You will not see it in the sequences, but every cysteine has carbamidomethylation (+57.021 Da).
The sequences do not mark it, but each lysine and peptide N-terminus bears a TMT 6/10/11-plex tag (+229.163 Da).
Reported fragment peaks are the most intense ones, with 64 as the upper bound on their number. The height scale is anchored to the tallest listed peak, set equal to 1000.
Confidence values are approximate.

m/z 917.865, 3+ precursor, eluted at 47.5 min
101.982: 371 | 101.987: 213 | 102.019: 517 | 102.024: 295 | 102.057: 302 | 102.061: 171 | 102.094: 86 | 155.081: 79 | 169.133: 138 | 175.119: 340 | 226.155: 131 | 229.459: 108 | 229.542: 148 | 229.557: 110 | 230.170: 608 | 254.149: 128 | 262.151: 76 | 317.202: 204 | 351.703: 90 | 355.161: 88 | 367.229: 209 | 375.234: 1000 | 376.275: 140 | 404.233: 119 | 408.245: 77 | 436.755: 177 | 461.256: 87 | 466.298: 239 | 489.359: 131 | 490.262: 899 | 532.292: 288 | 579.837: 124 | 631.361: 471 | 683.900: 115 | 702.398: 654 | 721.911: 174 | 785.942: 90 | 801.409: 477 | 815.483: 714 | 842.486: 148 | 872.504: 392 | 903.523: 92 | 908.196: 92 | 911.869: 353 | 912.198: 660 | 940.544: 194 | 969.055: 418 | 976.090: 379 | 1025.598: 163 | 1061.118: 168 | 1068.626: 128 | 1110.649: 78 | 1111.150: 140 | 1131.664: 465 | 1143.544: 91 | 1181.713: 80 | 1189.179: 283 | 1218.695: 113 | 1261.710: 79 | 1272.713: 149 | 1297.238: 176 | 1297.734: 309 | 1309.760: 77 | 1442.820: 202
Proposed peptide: SSGAVAIGPVLQGLNKPVN[Deamidated]DLSR (98%)
Theoretical neutral mass: 2750.5696 Da | Cleavages seen: 18 of 22 | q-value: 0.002 | Measured neutral mass: 2750.573 Da | Order taken from the database: P9-V10, G13-L14, P17-N19
Matched peaks:
101.982: 371 [unassigned] | 101.987: 213 [unassigned] | 102.019: 517 [unassigned] | 102.024: 295 [unassigned] | 102.057: 302 [unassigned] | 102.061: 171 [unassigned] | 102.094: 86 [unassigned] | 155.081: 79 [int(GP)] | 169.133: 138 [unassigned] | 175.119: 340 [y1+] | 226.155: 131 [unassigned] | 229.459: 108 [unassigned] | 229.542: 148 [unassigned] | 229.557: 110 [unassigned] | 230.170: 608 [cleaved tag] | 254.149: 128 [int(GPV)] | 262.151: 76 [y2+] | 317.202: 204 [b1+] | 351.703: 90 [unassigned] | 355.161: 88 [unassigned] | 367.229: 209 [unassigned] | 375.234: 1000 [y3+] | 376.275: 140 [unassigned] | 404.233: 119 [b2+] | 408.245: 77 [unassigned] | 436.755: 177 [unassigned] | 461.256: 87 [b3+] | 466.298: 239 [unassigned] | 489.359: 131 [unassigned] | 490.262: 899 [y4+] | 532.292: 288 [b4+] | 579.837: 124 [y8++] | 631.361: 471 [b5+] | 683.900: 115 [unassigned] | 702.398: 654 [b6+] | 721.911: 174 [y11++] | 785.942: 90 [y12++] | 801.409: 477 [y7+] | 815.483: 714 [b7+] | 842.486: 148 [y13++] | 872.504: 392 [b8+] | 903.523: 92 [unassigned] | 908.196: 92 [unassigned] | 911.869: 353 [p-H2O+++] | 912.198: 660 [p-H2O+++ isotope] | 940.544: 194 [y15++] | 969.055: 418 [y16++] | 976.090: 379 [b16++] | 1025.598: 163 [y17++] | 1061.118: 168 [y18++] | 1068.626: 128 [b10+] | 1110.649: 78 [y19++] | 1111.150: 140 [y19++ isotope] | 1131.664: 465 [b19++] | 1143.544: 91 [unassigned] | 1181.713: 80 [b11+] | 1189.179: 283 [b20++] | 1218.695: 113 [unassigned] | 1261.710: 79 [unassigned] | 1272.713: 149 [y9+] | 1297.238: 176 [unassigned] | 1297.734: 309 [unassigned] | 1309.760: 77 [b12+] | 1442.820: 202 [y11+]

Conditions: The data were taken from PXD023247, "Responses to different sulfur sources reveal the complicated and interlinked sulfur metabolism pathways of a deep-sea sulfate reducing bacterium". Sample from Oceanidesulfovibrio marinus. Conditions of this sample: run type: fraction series; strain: CS1; material: cells. Protein cleavage by trypsin. Tandem mass spectra were obtained on Q Exactive Plus by means of HCD fragmentation.